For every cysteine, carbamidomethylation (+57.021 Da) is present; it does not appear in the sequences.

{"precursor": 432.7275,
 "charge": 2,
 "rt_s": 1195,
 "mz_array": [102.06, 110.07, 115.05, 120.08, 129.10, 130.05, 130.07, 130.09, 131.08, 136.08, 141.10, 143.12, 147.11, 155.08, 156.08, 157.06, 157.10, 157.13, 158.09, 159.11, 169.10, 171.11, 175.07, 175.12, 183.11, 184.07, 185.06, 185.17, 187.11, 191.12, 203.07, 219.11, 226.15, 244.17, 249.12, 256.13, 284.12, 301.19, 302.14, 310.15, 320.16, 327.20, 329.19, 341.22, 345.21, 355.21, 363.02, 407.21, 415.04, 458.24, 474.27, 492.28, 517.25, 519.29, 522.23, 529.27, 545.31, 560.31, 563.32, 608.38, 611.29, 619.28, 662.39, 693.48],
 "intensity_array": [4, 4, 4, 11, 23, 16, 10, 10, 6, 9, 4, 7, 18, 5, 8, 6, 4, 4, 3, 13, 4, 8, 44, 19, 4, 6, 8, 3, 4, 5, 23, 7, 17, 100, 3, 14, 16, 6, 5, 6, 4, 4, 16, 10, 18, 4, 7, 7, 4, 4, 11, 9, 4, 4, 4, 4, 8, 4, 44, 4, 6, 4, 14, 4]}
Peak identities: 147.11 y1 +K, 244.17 y2 +P, 345.21 y3 +T, 492.28 y4 +F, 563.32 y5 +A, 662.39 y6 +V, 203.07 b2 +DS, 302.14 b3 +V, 129.10 y1-H2O, 130.09 y1-NH3, 226.15 y2-H2O, 327.20 y3-H2O, 474.27 y4-H2O, 545.31 y5-H2O, 185.06 b2-H2O, 284.12 b3-H2O, 175.07 a2, 143.12 int. VA-CO, 159.11 int. SV-CO, 169.10 int. SV-H2O, 171.11 int. VA, 187.11 int. SV, 191.12 int. AF-CO, 219.11 int. AF, 249.12 int. FT, 320.16 int. AFT, 120.08 F immonium
Proposed peptides:
- DSVAFTPK | firm, 99%
Molecular formula: C39H61N9O13; Theoretical neutral mass: 863.4389 Da; Precursor error: +1.8 ppm; Intensity explained: 65%; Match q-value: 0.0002; Protein: PLD phosphodiesterase domain-containing protein (CHLRE_03g145127v5, A0A2K3DV97); Position in protein: 941-948; Protein's organism: Chlamydomonas reinhardtii; Neutral mass: 863.440 Da; Residues the ladder does not order: D1-S2

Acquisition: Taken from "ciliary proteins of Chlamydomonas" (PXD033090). The specimen is from Chlamydomonas reinhardtii. Sample details: strain: 21gr (CC-1690, mt+); genotype: wild type; material: cilia. Enzyme: trypsin. Tandem mass spectra were obtained on Q Exactive HF by means of HCD fragmentation.